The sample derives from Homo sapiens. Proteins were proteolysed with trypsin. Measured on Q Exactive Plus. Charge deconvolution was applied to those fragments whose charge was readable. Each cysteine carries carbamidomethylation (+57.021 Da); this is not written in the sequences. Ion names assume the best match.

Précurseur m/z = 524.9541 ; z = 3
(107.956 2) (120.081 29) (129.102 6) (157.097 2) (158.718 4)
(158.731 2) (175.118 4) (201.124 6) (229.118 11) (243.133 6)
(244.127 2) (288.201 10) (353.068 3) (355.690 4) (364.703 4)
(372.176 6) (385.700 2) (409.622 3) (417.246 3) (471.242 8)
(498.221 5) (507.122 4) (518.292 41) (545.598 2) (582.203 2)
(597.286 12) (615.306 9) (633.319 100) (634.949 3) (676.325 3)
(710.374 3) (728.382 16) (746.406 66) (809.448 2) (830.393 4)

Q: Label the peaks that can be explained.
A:
633.319 y5
746.406 y6
518.292 y4
728.382 b7
229.118 internal EV
288.201 y2
615.306 y5-H2O
471.242 b4
372.176 b3
243.133 b2
201.124 internal LS
129.102 internal GV-CO
175.118 y1
364.703 y6-H2O^2+
710.374 b7-H2O
417.246 y3
809.448 b8-H2O
157.097 internal GV
244.127 internal SGV

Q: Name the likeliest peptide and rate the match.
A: IEEVLSGVLDTELR
Conf.: almost certain, 99%
Also possible: nothing close